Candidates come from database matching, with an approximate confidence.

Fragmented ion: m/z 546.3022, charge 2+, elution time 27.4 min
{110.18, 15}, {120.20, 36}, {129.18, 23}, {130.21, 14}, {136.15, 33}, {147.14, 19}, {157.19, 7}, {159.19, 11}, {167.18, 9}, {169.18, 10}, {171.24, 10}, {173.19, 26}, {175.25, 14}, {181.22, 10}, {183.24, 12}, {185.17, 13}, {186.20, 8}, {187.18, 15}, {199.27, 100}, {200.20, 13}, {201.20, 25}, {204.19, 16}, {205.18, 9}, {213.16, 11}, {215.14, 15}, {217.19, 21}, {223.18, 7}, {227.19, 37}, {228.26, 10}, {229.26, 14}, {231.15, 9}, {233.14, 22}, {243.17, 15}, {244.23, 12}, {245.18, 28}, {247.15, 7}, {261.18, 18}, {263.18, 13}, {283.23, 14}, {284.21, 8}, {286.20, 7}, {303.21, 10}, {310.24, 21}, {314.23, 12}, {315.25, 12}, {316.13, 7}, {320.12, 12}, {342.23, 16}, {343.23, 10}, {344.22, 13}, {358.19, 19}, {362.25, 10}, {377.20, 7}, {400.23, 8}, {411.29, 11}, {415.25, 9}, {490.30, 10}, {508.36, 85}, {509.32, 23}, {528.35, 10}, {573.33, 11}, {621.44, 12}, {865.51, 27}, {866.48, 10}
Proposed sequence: LLDEIPTYK
Confidence in the match: very high
Modifications: none | Chemical formula: C51H82N10O16 | Calculated monoisotopic mass: 1090.5910 Da | Intensity explained: 40% | Protein match: 26S proteasome non-ATPase regulatory subunit 12 (LOC409880, A0A7M7R420) | Precursor neutral mass: 1090.590 Da
Peaks accounted for: y1-18 at 129.18 | Imm-Y at 136.15 | y1 at 147.14 | a2 at 199.27 | b2 at 227.19 | y2 at 310.24 | a3 at 314.23 | b3 at 342.23 | y3 at 411.29 | y4 at 508.36 | y4+i at 509.32 | y5 at 621.44 | y7 at 865.51 | y7+i at 866.48

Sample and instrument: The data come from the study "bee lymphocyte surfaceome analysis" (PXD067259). Material from Apis mellifera was analysed. The sample: material: hemocytes; extract: cell-surface tryptic shaving peptides. Protease: trypsin. Note that the data were acquired on Orbitrap Exploris 240 with HCD fragmentation. Fragment m/z values are accurate only to about 0.5.